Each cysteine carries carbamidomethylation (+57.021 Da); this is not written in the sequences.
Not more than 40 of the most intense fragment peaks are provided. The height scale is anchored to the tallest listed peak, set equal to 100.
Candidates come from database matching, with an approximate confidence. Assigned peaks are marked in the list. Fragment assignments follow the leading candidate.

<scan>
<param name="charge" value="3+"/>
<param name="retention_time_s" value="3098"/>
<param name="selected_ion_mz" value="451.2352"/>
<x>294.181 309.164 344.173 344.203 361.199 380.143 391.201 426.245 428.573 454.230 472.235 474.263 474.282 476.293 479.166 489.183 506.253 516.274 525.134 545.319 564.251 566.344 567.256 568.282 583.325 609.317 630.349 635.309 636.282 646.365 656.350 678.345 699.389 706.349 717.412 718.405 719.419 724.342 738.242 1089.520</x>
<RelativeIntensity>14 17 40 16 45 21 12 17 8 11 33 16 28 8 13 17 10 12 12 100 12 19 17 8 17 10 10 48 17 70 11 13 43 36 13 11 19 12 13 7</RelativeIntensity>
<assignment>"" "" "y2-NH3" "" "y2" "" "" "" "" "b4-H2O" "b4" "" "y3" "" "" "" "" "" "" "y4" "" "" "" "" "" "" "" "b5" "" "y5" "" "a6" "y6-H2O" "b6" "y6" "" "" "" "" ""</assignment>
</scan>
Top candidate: KVDEYATALWR
Reliability: 90%
Modified residues: none
Calculated mass: 1350.6932 Da
Precursor error: -7.0 ppm
Matched intensity: 56%
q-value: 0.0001
Protein match: Starch-binding associating with outer membrane (SAMN05444388_10230, A0A1M5IBU1)
Protein positions: 85-95
Precursor neutral mass: 1350.684 Da
Order not fixed by the main ion series: K1-E4, W10-R11

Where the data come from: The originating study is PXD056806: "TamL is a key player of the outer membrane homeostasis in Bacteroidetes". Sample from Flavobacterium johnsoniae. The study asks what the TamA-like lipoprotein TamL does in the Bacteroidota Flavobacterium johnsoniae, using an IPTG-controlled TamL depletion strain. Cells were grown with IPTG (TamL expressed) or without it (TamL depleted), and outer membrane fractions and outer membrane vesicles were compared by label-free proteomics, with lipidomics and pull-downs as further analyses. Cleaved with trypsin. Analysis was carried out on timsTOF Pro.